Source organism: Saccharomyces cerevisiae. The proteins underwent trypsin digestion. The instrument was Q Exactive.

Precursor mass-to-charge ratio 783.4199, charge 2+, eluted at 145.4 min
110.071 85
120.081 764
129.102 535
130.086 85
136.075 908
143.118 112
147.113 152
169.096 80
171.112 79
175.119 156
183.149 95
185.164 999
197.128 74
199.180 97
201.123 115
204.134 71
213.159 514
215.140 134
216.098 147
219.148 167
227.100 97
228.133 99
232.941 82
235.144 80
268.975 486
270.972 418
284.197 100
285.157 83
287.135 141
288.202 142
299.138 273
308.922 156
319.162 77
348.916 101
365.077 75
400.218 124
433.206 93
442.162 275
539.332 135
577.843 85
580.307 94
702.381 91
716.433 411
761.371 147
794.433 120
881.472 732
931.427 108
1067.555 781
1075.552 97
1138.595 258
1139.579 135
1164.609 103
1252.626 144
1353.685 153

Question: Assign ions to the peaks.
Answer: 185.164 -> a_2 | 136.075 -> imm Y | 1067.555 -> y_8 | 881.472 -> y_7 | 213.159 -> b_2 | 1138.595 -> y_9 | 175.119 -> y_1 | 1353.685 -> y_11 | 216.098 -> int(TN) | 1252.626 -> y_10 | 288.202 -> y_2 | 287.135 -> int(TNA) | 215.140 -> int(LT) | 400.218 -> y_3-17 | 794.433 -> y_6 | 580.307 -> y_4 | 197.128 -> int(LT-18)

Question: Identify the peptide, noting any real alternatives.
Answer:
  VLTNAWSTLYEIR - very high, 99%

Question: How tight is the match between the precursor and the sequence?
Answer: Theoretical m/z 783.4197; mass error +0.2 ppm.

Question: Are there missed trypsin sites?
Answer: Zero.

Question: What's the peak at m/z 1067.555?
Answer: The peak at m/z 1067.555 is y_8: the last 8 residues (WSTLYEIR), charge 1+.